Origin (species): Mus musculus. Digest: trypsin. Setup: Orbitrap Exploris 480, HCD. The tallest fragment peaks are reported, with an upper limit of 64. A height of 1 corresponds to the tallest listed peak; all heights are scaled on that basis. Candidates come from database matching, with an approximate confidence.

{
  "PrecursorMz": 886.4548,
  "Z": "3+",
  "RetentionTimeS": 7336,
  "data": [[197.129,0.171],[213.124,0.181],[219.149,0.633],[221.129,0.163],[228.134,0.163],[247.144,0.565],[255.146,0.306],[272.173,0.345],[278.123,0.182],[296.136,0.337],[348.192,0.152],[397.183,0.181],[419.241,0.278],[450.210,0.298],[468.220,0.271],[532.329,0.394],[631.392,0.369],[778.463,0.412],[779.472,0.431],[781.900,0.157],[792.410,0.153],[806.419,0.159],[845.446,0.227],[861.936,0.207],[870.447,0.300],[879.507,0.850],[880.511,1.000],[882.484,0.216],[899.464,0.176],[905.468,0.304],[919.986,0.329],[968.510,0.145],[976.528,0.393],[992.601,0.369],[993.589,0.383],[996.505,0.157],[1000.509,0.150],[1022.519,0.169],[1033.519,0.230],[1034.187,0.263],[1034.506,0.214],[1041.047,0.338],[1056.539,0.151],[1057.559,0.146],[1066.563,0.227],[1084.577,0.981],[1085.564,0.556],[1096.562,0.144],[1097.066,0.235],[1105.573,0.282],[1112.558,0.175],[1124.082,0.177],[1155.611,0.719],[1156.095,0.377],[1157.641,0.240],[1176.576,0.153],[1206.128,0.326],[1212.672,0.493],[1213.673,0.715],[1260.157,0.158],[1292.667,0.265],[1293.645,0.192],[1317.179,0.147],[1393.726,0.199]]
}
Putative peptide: VFTTQELVQAFTHAPAALEADRGGK
Probability: 90%
PTMs: none
Molecular formula: C118H185N33O37
Error: -6.9 ppm
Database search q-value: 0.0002
Species: Mus musculus
Order not fixed by the main ion series: V1-F2, T4-Q5, A10-F11, P15-A17, L18-K25
What each peak is: y8 = 845.45, y11 +PAA = 1084.58, y12 +A = 1155.61, y13 +H = 1292.67, y14 +T = 1393.73, y16 2+ +AF = 806.42, y17 2+ +Q = 870.45, y18 2+ +V = 919.99, y19 2+ +L = 976.53, y20 2+ +E = 1041.05, y23 2+ +TTQ = 1206.13, b2 +VF = 247.14, b3 +T = 348.19, y9-NH3 = 899.46, y11-H2O = 1066.56, y17-NH3 2+ = 861.94, y21-NH3 2+ = 1096.56, b21-NH3 2+ = 1112.56, a2 = 219.15, y21-NH3 2+ 13C = 1097.07